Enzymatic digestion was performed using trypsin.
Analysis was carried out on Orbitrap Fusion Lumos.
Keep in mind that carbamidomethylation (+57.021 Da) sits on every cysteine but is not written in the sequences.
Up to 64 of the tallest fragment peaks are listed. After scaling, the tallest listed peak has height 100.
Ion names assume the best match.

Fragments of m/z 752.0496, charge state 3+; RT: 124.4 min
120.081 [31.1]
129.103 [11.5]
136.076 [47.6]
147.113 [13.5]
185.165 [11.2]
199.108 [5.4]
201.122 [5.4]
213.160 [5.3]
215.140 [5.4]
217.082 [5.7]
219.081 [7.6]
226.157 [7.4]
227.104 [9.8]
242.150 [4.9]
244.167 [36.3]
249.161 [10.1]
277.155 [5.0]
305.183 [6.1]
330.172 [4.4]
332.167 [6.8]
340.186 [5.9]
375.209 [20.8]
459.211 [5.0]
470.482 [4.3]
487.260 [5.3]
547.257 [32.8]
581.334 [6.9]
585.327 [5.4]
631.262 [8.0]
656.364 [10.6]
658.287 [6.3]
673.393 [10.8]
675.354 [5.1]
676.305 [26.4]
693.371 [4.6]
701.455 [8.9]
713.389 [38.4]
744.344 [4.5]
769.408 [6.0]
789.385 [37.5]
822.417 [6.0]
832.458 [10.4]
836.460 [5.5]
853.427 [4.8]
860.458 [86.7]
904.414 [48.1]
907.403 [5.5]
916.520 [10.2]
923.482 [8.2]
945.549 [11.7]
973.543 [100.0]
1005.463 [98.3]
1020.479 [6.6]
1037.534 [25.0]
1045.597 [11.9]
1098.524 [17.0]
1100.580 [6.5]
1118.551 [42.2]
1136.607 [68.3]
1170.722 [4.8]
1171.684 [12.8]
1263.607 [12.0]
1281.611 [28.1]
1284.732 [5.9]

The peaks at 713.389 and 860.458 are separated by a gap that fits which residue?
Measured gap 147.069 versus residue mass 147.068: a match to phenylalanine (F).

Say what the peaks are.
b9 at 973.543 | y9 at 1005.463 | b8 at 860.458 | b10 at 1136.607 | y8 at 904.414 | immonium Y at 136.076 | y10 at 1118.551 | b7 at 713.389 | y7 at 789.385 | y2 at 244.167 | y5 at 547.257 | immonium F at 120.081 | y11 at 1281.611 | y6 at 676.305 | y3 at 375.209 | y1 at 147.113 | y11-H2O at 1263.607 | a9 at 945.549 | y1-H2O at 129.103 | VL-CO internal at 185.165 | b6 at 656.364 | a8 at 832.458 | LY-CO internal at 249.161 | b2-NH3 at 227.104 | y2-H2O at 226.157 | y6-H2O at 658.287 | TD internal at 217.082 | LT internal at 215.140 | b5 at 585.327 | VL internal at 213.160 | LY internal at 277.155 | TDLE internal at 459.211 | LAG internal at 242.150

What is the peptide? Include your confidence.
KDEVLAGFLYLTDLEGDMPK (confidence 99%)

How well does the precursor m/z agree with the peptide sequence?
Compared with the calculated m/z (752.0486), the error amounts to +1.4 ppm.

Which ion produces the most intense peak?
At m/z 973.543: b9, corresponding to the first 9 residues (KDEVLAGFL), charge 1+.

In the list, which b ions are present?
b5, b6, b7, b8, b9 and b10.